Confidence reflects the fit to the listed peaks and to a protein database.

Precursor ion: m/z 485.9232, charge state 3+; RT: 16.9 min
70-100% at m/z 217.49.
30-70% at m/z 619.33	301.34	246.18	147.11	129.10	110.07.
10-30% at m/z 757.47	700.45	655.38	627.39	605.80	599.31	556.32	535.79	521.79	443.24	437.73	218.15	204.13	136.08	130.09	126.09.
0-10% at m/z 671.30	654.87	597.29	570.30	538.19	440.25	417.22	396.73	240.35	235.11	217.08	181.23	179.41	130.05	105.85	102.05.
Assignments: {"147.11": "y1+", "246.18": "y2+", "443.24": "b4+", "556.32": "b5+", "655.38": "b6+", "396.73": "b7++", "440.25": "b8++", "605.80": "b11++", "129.10": "y1-H2O+", "130.09": "y1-NH3+", "597.29": "b11-NH3++", "102.05": "immonium E", "110.07": "immonium H"}
Top candidate: RTNALVHSESDVK
Match confidence: high, 99%
Runners-up: n/a
Modified residues: none | Monoisotopic mass: 1454.7478 Da | Mass error: +0.0 ppm | Intensity explained: 40% | From protein: Gamma-aminobutyric acid receptor subunit alpha-4 (Gabra4, Q9D6F4) | Species: Mus musculus | Order not fixed by the main ion series: R1-A4, E9-D11

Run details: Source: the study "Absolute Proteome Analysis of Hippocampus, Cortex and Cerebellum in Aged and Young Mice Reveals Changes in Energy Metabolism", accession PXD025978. Species: Mus musculus. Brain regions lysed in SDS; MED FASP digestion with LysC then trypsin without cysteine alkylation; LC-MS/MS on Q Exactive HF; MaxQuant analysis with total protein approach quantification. Sample conditions: strain: C57BL/10J; extract: SDS lysate, MED FASP LysC and trypsin digest. For digestion, trypsin was used. Which instrument and fragmentation? Q Exactive HF and HCD.